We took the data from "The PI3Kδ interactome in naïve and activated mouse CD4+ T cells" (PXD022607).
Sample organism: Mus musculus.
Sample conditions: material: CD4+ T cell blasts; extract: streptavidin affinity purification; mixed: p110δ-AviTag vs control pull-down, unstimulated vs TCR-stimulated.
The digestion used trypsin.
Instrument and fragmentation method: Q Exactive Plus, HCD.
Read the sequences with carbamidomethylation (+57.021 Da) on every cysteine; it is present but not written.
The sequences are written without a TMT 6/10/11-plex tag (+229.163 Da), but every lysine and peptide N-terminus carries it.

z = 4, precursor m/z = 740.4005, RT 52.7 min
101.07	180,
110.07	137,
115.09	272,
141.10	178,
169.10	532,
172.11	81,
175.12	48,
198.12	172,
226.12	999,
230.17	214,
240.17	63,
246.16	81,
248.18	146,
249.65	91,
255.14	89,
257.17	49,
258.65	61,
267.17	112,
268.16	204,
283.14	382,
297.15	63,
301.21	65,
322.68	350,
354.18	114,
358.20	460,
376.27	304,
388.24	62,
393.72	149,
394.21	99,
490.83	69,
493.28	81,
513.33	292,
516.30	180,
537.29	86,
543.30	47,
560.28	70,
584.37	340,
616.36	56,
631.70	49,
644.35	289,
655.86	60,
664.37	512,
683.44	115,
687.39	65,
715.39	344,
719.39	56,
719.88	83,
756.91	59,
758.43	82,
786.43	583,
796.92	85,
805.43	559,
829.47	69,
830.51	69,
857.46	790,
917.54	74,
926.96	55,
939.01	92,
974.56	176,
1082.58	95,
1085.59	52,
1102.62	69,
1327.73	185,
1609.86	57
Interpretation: ASQQAAAPQPAVPGQPQQGSFVAHK (0.99)
Modifications: only the fixed ones | Formula: C125[13C]8H210N36[15N]2O38 | Calculated monoisotopic mass: 2957.5877 Da | Backbone bonds with an ion: 19 of 24 | Protein match: Zinc finger CCCH domain-containing protein 18 (Zc3h18, Q0P678) | Position in protein: 786-810 | Taxon: Mus musculus | Order not fixed by the main ion series: P8-Q9, P10-V12, G14-Q15, P16-Q17
Peaks accounted for: 226.12 PQ internal; 857.46 b7; 786.43 b6; 805.43 y13²⁺; 169.10 AP internal; 664.37 y10²⁺; 283.14 PGQ internal; 715.39 b5; 584.37 y3; 376.27 y1; 513.33 y2; 644.35 b4; 230.17 cleaved tag; 268.16 PAV internal; 1327.73 y10; 516.30 b3; 101.07 Imm-Q; 141.10 AP-CO internal; 974.56 y7; 198.12 PQ-CO internal; 110.07 Imm-H; 683.44 y4; 354.18 QPQ internal; 394.21 APQP internal; 1082.58 b9; 939.01 y16²⁺; 537.29 y13³⁺; 796.92 y13-NH3²⁺; 719.88 y11-NH3²⁺; 758.43 a6; 493.28 PQPAV internal; 917.54 y6; 1102.62 y8; 829.47 a7; 830.51 y5; 301.21 b1; 687.39 a5; 297.15 APQ internal; 388.24 b2; 655.86 y10-NH3²⁺; 756.91 y12²⁺; 1609.86 y13; 719.39 y11-H2O²⁺; 616.36 a4; 1085.59 y8-NH3; 257.17 y2²⁺; 543.30 y8-NH3²⁺